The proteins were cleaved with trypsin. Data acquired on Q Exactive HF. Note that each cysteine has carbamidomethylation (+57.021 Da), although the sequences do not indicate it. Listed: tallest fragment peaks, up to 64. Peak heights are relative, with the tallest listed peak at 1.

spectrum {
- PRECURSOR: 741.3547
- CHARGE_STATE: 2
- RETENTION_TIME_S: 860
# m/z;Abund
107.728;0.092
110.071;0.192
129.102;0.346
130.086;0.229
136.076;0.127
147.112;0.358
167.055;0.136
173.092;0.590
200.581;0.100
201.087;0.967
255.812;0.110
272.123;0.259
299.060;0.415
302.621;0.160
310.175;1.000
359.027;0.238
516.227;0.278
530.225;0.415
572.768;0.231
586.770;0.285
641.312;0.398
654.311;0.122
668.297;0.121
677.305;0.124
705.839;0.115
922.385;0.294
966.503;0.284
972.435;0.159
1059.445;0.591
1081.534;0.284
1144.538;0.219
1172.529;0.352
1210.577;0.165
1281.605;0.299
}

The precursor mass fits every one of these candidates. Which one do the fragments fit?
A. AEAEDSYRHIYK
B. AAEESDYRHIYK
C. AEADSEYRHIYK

Answer: A

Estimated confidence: 98%
Ions assigned: 110.071 [Imm-H]; 129.102 [y1-18]; 130.086 [y1-17]; 136.076 [Imm-Y]; 147.112 [y1]; 173.092 [a2]; 201.087 [b2]; 272.123 [b3]; 310.175 [y2]; 530.225 [b9^2]; 586.770 [b10^2]; 641.312 [y10^2]; 668.297 [b11^2]; 705.839 [y11^2]; 922.385 [b8]; 966.503 [y7]; 1059.445 [b9]; 1081.534 [y8]; 1144.538 [a10]; 1172.529 [b10]; 1210.577 [y9]; 1281.605 [y10]